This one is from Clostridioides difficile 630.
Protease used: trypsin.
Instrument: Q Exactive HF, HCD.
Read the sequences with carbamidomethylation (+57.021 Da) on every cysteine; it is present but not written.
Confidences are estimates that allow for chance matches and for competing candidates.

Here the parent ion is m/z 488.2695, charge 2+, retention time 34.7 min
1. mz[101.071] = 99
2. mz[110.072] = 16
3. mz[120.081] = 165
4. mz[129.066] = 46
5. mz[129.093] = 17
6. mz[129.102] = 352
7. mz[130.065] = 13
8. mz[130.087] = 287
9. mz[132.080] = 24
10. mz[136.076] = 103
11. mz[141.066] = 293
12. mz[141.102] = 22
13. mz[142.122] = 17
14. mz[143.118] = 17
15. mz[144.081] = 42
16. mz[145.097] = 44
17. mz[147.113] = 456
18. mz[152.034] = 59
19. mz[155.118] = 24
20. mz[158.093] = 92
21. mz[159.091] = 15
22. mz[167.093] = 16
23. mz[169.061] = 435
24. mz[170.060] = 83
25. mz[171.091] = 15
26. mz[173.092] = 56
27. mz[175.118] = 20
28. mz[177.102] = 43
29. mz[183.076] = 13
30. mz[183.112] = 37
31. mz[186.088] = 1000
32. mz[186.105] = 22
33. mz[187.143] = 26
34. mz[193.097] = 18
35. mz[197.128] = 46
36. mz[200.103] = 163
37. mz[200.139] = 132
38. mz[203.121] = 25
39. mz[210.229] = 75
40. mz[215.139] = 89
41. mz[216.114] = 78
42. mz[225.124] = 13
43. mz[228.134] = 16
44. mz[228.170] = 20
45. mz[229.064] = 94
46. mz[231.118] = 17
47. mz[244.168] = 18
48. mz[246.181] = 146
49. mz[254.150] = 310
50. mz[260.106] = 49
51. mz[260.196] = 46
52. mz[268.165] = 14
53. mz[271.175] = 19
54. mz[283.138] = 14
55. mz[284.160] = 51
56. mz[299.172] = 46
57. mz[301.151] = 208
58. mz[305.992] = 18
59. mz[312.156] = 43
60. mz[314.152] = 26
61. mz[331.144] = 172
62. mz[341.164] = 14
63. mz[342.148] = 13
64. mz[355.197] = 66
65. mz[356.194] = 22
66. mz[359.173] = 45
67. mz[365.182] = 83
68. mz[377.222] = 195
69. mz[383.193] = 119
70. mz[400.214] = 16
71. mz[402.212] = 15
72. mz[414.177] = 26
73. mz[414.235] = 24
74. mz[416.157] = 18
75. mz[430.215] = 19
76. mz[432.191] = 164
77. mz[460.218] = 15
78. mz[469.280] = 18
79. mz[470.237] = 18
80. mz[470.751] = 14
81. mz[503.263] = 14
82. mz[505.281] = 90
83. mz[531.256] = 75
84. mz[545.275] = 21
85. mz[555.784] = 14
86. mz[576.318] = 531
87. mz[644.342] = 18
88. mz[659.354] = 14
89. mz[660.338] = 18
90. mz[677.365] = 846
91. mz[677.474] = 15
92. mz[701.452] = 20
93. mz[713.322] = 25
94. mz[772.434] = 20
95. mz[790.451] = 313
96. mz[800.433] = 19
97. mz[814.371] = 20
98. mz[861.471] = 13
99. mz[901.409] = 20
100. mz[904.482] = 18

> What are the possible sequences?
ANITAQMVK (confident, 99%)

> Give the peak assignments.
101.07 → immonium Q
129.10 → y1-H2O
130.09 → y1-NH3
145.10 → int. TA-CO
147.11 → y1
158.09 → a2
169.06 → b2-NH3
173.09 → int. TA
186.09 → b2
187.14 → int. IT-CO
197.13 → int. IT-H2O
200.10 → int. AQ
200.14 → int. NI-CO
203.12 → int. MV-CO
215.14 → int. IT
228.13 → int. NI
228.17 → y2-H2O
231.12 → int. MV
246.18 → y2
260.11 → int. QM
271.18 → a3
299.17 → b3
301.15 → int. TAQ
331.14 → int. AQM
359.17 → int. QMV
377.22 → y3
383.19 → b4-NH3
414.24 → int. ITAQ
430.22 → int. AQMV
432.19 → int. TAQM
505.28 → y4
576.32 → y5
659.35 → y6-H2O
660.34 → y6-NH3
677.37 → y6
713.32 → b7-NH3
772.43 → y7-H2O
790.45 → y7

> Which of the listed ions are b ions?
b2 and b3.

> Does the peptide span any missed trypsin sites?
None present.

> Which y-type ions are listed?
y1, y2, y3, y4, y5, y6 and y7.